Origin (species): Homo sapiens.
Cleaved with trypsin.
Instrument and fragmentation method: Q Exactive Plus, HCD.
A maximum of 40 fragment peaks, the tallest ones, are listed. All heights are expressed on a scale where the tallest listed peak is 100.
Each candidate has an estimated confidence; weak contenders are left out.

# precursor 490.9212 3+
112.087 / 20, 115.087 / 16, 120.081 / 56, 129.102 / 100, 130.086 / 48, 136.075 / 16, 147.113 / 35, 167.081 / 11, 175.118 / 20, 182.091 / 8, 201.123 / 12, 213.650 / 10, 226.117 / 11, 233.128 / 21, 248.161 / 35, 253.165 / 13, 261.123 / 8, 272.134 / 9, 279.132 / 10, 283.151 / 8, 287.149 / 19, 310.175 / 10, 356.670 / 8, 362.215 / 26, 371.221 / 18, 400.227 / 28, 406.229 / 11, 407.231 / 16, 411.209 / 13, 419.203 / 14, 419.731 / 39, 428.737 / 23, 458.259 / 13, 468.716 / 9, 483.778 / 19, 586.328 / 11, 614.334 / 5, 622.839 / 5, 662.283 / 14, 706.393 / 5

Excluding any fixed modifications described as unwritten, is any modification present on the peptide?
Yes, it carries phosphorylation on S4.

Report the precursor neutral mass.
1469.742 Da. Working: subtract the proton mass 1.00728 from the m/z, then multiply by 3.

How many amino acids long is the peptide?
It has 11 residues.

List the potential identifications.
LRRS[+79.9663]LDDKPYK (99%)

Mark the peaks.
112.087: imm. R-NH3, 129.102: y1-H2O, 130.086: y1-NH3, 136.075: imm. Y, 147.113: y1, 213.650: b3^2, 248.161: b4-H3PO4^2, 253.165: b2-NH3, 310.175: y2, 362.215: b6-H3PO4^2, 407.231: y3, 411.209: b6^2, 419.731: b7-H3PO4^2, 458.259: parent-H3PO4^3, 468.716: b7^2, 483.778: b8-H3PO4^2

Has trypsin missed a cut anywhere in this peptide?
2 skipped, after R2 and R3.

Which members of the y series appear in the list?
y1, y2 and y3.

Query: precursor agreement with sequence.
The mass error is +1.8 ppm, as the calculated m/z is 490.9203.

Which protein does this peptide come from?
Zinc finger protein 22 (ZNF22, P17026), residues 46 to 56.